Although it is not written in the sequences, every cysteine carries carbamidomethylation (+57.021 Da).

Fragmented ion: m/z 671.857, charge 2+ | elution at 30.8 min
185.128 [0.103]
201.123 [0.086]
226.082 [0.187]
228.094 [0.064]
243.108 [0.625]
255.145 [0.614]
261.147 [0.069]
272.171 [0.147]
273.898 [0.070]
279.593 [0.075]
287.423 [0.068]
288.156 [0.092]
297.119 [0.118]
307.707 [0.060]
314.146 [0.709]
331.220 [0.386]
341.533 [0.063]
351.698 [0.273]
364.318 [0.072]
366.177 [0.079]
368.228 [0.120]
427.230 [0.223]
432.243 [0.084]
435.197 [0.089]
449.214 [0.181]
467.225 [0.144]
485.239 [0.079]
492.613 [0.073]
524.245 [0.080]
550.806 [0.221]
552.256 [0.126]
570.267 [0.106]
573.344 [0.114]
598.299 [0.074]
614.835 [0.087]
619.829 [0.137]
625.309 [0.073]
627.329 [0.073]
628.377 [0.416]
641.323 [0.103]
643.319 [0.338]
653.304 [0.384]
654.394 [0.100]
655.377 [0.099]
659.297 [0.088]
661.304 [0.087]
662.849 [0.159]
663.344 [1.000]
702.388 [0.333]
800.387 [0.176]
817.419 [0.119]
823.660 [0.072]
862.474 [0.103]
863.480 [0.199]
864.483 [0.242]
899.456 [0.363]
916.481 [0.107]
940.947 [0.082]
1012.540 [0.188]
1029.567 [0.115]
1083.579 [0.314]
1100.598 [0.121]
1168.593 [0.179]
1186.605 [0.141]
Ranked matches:
* NQAIVDEIERR (0.99)
Modified residues: none | Share of listed intensity explained: 54% | Backbone bonds with an ion: 9 of 10 | From protein: ATP synthase subunit d, mitochondrial (CTHT_0014470, G0S1Q8) | Position in protein: 64-74 | Precursor neutral mass: 1341.699 Da | Residues the ladder does not order: I8-E9
What each peak is:
ion	m/z
internal-AI	185.128
b2-NH3	226.082
b2	243.108
b3-NH3	297.119
b3	314.146
y2	331.220
y5(2+)	351.698
b4	427.230
y9(2+)	550.806
y4	573.344
y10(2+)	614.835
b6	641.323
parent-H2O(2+)	662.849
parent-NH3(2+)	663.344
y5	702.388
y6-NH3	800.387
y6	817.419
y7-NH3	899.456
y7	916.481
y8-NH3	1012.540
y8	1029.567
y9-NH3	1083.579
y9	1100.598
b10	1168.593

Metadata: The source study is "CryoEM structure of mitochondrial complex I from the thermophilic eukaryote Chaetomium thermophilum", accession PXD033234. Material from Thermochaetoides thermophila was analysed. Mitochondrial complex I was purified from the thermophilic fungus Chaetomium thermophilum for a cryo-EM structure study. A single proteomic run checks the protein composition of the purified complex. Experimental condition: material: purified mitochondrial complex I. Digested with trypsin. Fragmentation: HCD; instrument: Orbitrap Fusion Lumos.